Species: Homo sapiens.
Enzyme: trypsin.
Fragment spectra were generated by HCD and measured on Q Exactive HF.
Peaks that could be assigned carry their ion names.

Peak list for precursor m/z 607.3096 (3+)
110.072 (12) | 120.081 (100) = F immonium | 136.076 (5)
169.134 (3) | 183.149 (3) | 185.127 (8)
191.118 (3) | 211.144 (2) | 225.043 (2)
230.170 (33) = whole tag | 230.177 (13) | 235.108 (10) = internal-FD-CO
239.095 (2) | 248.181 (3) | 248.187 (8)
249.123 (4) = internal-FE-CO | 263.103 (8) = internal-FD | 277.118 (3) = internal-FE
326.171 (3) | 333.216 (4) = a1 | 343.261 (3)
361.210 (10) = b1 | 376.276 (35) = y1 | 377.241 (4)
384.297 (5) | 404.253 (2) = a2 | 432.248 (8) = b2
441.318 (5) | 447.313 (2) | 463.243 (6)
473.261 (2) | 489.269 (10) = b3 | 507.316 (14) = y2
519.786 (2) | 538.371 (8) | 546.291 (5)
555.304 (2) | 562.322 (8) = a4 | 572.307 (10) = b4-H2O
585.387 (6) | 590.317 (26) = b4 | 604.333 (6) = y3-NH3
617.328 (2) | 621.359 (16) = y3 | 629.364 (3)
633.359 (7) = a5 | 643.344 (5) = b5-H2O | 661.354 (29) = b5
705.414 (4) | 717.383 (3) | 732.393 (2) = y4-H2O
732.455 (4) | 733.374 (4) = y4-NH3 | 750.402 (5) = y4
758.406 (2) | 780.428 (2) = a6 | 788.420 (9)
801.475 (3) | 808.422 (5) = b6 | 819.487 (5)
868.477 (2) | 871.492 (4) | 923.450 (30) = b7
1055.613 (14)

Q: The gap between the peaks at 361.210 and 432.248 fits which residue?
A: The distance between the peaks is 71.038, which fits the residue mass of alanine (A), 71.037.

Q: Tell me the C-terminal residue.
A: Lysine, i.e. K.

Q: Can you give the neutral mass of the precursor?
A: The m/z less the proton mass (1.00728), all multiplied by 3, is 1818.907 Da.

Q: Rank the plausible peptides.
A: [+229.1629]-MAGTAFDFENMK[+229.1629] (99%)

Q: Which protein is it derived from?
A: Rab GDP dissociation inhibitor alpha (GDI1, P31150), residues 424 to 435.

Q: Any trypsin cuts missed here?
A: Zero missed sites.